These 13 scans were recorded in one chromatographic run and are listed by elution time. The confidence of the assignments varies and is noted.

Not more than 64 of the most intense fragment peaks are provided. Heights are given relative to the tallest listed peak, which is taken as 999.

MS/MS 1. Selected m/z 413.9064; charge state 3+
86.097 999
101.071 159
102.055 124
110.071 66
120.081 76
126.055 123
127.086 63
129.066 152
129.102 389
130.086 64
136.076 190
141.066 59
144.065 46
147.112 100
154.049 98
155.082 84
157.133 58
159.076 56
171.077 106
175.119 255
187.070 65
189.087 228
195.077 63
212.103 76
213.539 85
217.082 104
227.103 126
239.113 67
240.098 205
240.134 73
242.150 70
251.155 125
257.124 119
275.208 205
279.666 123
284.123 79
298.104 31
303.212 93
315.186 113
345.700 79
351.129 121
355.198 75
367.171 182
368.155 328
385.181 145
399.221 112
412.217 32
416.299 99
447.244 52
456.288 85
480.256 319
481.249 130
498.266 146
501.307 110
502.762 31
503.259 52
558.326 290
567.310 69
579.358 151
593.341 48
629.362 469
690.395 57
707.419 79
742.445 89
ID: no reliable match

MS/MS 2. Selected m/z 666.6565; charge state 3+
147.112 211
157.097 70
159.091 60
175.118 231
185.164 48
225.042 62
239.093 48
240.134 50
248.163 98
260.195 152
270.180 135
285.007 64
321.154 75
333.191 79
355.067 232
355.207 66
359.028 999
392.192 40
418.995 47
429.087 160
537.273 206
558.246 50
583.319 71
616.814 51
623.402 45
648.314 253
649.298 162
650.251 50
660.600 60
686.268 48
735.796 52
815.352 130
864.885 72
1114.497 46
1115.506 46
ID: GVIVANNTN[Deamidated]HEDRDSDIK (doubtful); or GVIVAN[Deamidated]NTNHEDRDSDIK (doubtful); or GVIVANN[Deamidated]TNHEDRDSDIK (doubtful)
Too few site-determining ions to place the modification firmly.
Fragment assignments, taking the likeliest candidate: 147.112 is y1 | 260.195 is y2 | 1114.497 is y9 | 815.352 is y14^2+ | 864.885 is y15^2+ | 157.097 is b2 | 270.180 is b3 | 1115.506 is y9 isotope

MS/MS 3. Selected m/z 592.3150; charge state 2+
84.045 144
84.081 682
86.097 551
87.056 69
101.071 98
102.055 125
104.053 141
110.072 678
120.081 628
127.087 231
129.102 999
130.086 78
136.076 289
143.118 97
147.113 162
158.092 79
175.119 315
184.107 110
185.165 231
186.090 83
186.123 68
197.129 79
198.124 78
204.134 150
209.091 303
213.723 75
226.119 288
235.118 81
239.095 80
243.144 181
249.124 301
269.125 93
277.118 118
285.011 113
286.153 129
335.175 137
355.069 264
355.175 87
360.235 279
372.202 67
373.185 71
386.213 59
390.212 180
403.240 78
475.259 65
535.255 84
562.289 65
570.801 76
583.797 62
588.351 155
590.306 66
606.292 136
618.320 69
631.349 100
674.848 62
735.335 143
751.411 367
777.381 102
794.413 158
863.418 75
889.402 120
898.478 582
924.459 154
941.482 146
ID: NKFYLDK[Carbamyl]GR (fairly confident)
Fragment assignments: 175.119 is y1 | 403.240 is y3 | 631.349 is y5 | 794.413 is y6 | 941.482 is y7 | 243.144 is b2 | 390.212 is b3 | 158.092 is y1-NH3 | 386.213 is y3-NH3 | 777.381 is y6-NH3 | 924.459 is y7-NH3 | 226.119 is b2-NH3 | 372.202 is b3-H2O | 373.185 is b3-NH3 | 87.056 is a1 | 583.797 is prec-NH3^2+ | 84.081 is immonium K-NH3 | 86.097 is immonium L/I | 120.081 is immonium F | 136.076 is immonium Y

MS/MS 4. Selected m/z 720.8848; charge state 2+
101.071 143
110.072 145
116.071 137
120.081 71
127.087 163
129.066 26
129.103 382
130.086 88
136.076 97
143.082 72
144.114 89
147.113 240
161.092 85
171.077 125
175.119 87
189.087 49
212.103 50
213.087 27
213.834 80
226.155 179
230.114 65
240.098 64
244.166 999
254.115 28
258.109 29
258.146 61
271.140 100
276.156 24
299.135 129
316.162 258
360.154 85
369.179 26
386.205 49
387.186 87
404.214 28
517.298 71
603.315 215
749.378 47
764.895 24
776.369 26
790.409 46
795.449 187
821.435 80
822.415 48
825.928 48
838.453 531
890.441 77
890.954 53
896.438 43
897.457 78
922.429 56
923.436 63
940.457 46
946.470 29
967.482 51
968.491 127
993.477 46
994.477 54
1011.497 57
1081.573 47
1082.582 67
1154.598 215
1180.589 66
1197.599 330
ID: AK[Carbamyl]ARPVGDPFDPK (doubtful)
Fragment assignments: 147.113 is y1 | 244.166 is y2 | 603.315 is y5 | 838.453 is b8 | 1082.582 is b10 | 1197.599 is b11 | 129.103 is y1-H2O | 130.086 is y1-NH3 | 226.155 is y2-H2O | 821.435 is b8-NH3 | 360.154 is internal DPF | 369.179 is internal PVGD | 120.081 is immonium F

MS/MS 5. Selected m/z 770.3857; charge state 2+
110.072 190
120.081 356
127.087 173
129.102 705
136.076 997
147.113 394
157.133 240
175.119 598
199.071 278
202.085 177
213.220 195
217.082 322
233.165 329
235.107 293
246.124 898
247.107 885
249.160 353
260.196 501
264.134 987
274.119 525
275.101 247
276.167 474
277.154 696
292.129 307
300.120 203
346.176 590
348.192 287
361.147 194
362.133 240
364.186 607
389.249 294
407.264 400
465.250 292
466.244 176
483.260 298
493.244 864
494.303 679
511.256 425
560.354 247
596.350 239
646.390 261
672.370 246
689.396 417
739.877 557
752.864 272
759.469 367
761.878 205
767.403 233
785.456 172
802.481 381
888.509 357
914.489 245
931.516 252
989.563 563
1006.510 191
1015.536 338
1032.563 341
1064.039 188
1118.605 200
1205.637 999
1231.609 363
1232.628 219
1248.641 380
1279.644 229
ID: QYSETELEK[Carbamyl]ITR (fairly confident)
Fragment assignments: 175.119 is y1 | 276.167 is y2 | 389.249 is y3 | 560.354 is y4 | 689.396 is y5 | 802.481 is y6 | 931.516 is y7 | 1032.563 is y8 | 1248.641 is y10 | 292.129 is b2 | 672.370 is y5-NH3 | 785.456 is y6-NH3 | 914.489 is y7-NH3 | 1015.536 is y8-NH3 | 1231.609 is y10-NH3 | 274.119 is b2-H2O | 275.101 is b2-NH3 | 361.147 is b3-H2O | 362.133 is b3-NH3 | 264.134 is a2 | 761.878 is prec-NH3^2+ | 136.076 is immonium Y

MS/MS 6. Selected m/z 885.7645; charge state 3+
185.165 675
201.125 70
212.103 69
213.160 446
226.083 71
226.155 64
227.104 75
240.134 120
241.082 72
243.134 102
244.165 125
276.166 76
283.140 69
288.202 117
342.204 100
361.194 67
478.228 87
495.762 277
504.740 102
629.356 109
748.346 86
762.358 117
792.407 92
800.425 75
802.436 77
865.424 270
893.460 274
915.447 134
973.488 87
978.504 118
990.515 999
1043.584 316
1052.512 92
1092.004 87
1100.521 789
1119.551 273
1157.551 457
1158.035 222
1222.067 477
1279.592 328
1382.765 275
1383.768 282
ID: no reliable match

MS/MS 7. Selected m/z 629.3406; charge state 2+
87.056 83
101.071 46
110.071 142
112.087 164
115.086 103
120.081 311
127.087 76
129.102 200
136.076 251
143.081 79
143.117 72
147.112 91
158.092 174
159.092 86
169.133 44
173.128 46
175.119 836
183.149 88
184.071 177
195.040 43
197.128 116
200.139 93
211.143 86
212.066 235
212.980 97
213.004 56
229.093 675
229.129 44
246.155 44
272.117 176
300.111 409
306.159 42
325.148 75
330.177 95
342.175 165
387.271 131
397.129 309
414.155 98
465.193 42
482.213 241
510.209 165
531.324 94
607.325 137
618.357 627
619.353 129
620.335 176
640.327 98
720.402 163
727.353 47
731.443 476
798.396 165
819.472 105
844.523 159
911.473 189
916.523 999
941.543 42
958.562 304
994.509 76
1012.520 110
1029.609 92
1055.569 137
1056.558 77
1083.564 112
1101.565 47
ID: C[Pyro-carbamidomethyl]RNIISALTAR (leaning)
Fragment assignments: 175.119 is y1 | 246.155 is y2 | 531.324 is y5 | 618.357 is y6 | 731.443 is y7 | 844.523 is y8 | 958.562 is y9 | 300.111 is b2 | 414.155 is b3 | 640.327 is b5 | 727.353 is b6 | 798.396 is b7 | 911.473 is b8 | 1012.520 is b9 | 1083.564 is b10 | 158.092 is y1-NH3 | 229.129 is y2-NH3 | 330.177 is y3-NH3 | 941.543 is y9-NH3 | 397.129 is b3-NH3 | 510.209 is b4-NH3 | 994.509 is b9-H2O | 272.117 is a2 | 1055.569 is a10 | 620.335 is prec-H2O^2+ | 87.056 is immonium N | 112.087 is immonium R-NH3

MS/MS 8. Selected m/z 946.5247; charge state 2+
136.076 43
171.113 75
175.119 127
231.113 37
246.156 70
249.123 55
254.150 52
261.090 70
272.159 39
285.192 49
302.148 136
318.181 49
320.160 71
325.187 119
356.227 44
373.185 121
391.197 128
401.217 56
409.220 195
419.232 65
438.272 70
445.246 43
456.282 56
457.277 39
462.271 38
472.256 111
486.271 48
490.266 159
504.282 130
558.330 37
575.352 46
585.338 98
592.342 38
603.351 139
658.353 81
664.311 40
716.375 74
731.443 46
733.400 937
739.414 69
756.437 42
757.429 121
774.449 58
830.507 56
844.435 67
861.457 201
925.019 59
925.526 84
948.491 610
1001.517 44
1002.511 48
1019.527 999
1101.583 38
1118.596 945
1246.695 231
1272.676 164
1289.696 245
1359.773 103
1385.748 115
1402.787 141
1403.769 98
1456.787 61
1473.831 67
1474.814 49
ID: VAFTALK[Carbamyl]VASQPNIYAR (fairly confident)
Fragment assignments: 175.119 is y1 | 246.156 is y2 | 409.220 is y3 | 733.400 is y6 | 861.457 is y7 | 948.491 is y8 | 1019.527 is y9 | 1118.596 is y10 | 1289.696 is y11 | 1402.787 is y12 | 1473.831 is y13 | 171.113 is b2 | 318.181 is b3 | 419.232 is b4 | 490.266 is b5 | 603.351 is b6 | 774.449 is b7 | 716.375 is y6-NH3 | 844.435 is y7-NH3 | 1001.517 is y9-H2O | 1272.676 is y11-NH3 | 1385.748 is y12-NH3 | 1456.787 is y13-NH3 | 401.217 is b4-H2O | 472.256 is b5-H2O | 585.338 is b6-H2O | 756.437 is b7-H2O | 757.429 is b7-NH3 | 462.271 is a5 | 575.352 is a6 | 231.113 is internal FT-H2O | 249.123 is internal FT | 285.192 is internal LK[Carbamyl] | 302.148 is internal AFT-H2O | 320.160 is internal AFT | 325.187 is internal PNI | 356.227 is internal ALK[Carbamyl] | 391.197 is internal NIY | 457.277 is internal TALK[Carbamyl] | 136.076 is immonium Y

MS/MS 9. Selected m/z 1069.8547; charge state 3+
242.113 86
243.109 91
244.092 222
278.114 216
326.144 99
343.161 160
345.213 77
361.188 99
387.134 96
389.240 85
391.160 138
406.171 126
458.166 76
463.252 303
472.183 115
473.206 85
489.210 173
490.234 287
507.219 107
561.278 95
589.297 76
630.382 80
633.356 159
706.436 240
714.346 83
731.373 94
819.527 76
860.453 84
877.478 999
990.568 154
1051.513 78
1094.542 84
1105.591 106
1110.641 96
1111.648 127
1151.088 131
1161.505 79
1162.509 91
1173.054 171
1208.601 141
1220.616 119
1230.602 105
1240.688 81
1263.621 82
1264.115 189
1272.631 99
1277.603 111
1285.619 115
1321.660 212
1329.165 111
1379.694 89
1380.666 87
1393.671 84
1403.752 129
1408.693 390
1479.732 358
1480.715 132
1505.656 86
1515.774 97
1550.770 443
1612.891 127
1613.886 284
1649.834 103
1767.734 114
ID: unknown

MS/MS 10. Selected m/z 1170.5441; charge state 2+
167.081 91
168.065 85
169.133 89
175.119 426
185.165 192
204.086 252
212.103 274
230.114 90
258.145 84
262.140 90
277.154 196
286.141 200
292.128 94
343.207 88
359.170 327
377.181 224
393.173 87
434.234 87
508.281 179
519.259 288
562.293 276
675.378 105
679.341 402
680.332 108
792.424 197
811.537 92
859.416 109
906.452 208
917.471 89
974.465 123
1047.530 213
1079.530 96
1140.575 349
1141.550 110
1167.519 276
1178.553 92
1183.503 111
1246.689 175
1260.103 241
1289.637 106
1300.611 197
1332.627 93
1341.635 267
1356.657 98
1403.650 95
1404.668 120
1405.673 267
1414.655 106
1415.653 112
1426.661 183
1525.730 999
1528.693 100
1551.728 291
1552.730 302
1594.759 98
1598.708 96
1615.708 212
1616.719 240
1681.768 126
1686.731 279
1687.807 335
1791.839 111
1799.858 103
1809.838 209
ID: FTQYLASNNC[Carbamidomethyl]SFNLGNFVDK with an M+1 precursor (confident)
Fragment assignments: 262.140 is y2 | 508.281 is y4 | 679.341 is y6 | 792.424 is y7 | 906.452 is y8 | 1140.575 is y10 | 1300.611 is y11 | 1414.655 is y12 | 1528.693 is y13 | 1615.708 is y14 | 1686.731 is y15 | 1799.858 is y16 | 377.181 is b3 | 1598.708 is y14-NH3 | 359.170 is b3-H2O | 1415.653 is y12 isotope | 1616.719 is y14 isotope

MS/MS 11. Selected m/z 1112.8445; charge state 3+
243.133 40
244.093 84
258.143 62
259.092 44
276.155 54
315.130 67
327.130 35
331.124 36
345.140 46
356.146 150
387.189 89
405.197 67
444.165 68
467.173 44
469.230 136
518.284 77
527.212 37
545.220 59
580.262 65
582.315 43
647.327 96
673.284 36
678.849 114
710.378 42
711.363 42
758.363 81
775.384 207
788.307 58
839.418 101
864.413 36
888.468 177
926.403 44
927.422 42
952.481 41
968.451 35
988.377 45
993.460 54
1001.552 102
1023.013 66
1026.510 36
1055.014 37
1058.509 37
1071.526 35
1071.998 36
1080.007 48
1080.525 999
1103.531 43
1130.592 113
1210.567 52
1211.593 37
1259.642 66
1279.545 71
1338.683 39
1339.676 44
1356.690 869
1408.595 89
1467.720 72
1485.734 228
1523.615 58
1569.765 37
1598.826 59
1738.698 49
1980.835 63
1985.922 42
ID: AENETQDAEKYEDTNIEPEELIQEIEEK (leaning)
Fragment assignments: 276.155 is y2 | 405.197 is y3 | 518.284 is y4 | 647.327 is y5 | 775.384 is y6 | 888.468 is y7 | 1001.552 is y8 | 1130.592 is y9 | 1259.642 is y10 | 1356.690 is y11 | 678.849 is y11^2+ | 1485.734 is y12 | 1598.826 is y13 | 315.130 is b3 | 545.220 is b5 | 673.284 is b6 | 788.307 is b7 | 988.377 is b9 | 1279.545 is b11 | 1408.595 is b12 | 1523.615 is b13 | 1738.698 is b15 | 926.403 is b16^2+ | 1980.835 is b17 | 258.143 is y2-H2O | 387.189 is y3-H2O | 758.363 is y6-NH3 | 1338.683 is y11-H2O | 1339.676 is y11-NH3 | 1467.720 is y12-H2O | 527.212 is b5-H2O | 243.133 is internal IE | 244.093 is internal EN | 259.092 is internal EE | 327.130 is internal NET-H2O | 331.124 is internal DTN | 345.140 is internal NET | 356.146 is internal EPE | 469.230 is internal IEPE | 582.315 is internal PEELI | 710.378 is internal PEELIQ

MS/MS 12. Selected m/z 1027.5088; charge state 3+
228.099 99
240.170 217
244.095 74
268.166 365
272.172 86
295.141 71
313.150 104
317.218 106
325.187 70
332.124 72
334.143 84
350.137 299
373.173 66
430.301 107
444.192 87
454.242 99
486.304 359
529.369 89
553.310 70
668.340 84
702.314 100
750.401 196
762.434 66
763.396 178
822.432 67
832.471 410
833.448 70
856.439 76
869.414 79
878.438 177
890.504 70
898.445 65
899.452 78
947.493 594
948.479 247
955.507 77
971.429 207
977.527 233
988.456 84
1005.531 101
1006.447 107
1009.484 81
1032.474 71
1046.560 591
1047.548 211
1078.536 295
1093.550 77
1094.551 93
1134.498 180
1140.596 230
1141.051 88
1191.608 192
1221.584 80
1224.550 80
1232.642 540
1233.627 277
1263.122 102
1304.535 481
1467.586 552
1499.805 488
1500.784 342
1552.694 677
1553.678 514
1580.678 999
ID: SSASTDYYTRGDYIPGIWVDGMDVLAVK with an M+1 precursor (fairly confident)
Fragment assignments: 317.218 is y3 | 430.301 is y4 | 529.369 is y5 | 832.471 is y8 | 947.493 is y9 | 1046.560 is y10 | 1232.642 is y11 | 1499.805 is y14 | 750.401 is y14^2+ | 1304.535 is b12 | 1467.586 is b13 | 1580.678 is b14 | 1094.551 is y20-NH3^2+ | 228.099 is b3-H2O | 1552.694 is a14 | 268.166 is internal IPG | 454.242 is internal PGIW | 553.310 is internal PGIWV | 668.340 is internal PGIWVD

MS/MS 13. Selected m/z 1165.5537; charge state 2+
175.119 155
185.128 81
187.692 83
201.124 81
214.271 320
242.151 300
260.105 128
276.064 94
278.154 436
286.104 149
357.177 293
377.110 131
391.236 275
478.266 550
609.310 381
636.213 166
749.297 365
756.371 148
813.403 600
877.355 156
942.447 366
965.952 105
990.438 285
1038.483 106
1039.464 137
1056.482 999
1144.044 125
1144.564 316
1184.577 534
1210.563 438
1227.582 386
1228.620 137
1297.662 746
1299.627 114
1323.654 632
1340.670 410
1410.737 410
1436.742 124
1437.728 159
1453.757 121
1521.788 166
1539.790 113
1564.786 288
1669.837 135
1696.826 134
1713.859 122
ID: GAIDC[Carbamidomethyl]TMQILK[Carbamyl]NEGFMSLMK (fairly confident)
Fragment assignments: 278.154 is y2 | 391.236 is y3 | 478.266 is y4 | 609.310 is y5 | 756.371 is y6 | 813.403 is y7 | 942.447 is y8 | 1056.482 is y9 | 1227.582 is y10 | 1340.670 is y11 | 1453.757 is y12 | 242.151 is b3 | 357.177 is b4 | 749.297 is b7 | 877.355 is b8 | 990.438 is b9 | 1038.483 is y9-H2O | 1039.464 is y9-NH3 | 1210.563 is y10-NH3 | 1323.654 is y11-NH3 | 1436.742 is y12-NH3 | 1564.786 is y13-NH3 | 185.128 is internal AI | 201.124 is internal SL | 260.105 is internal MQ | 276.064 is internal DC[Carbamidomethyl] | 377.110 is internal DC[Carbamidomethyl]T

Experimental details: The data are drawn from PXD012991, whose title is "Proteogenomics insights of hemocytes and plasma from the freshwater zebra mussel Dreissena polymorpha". Sample source (organism): Dreissena polymorpha. Proteins were cut into peptides with trypsin. Data acquired on Q Exactive.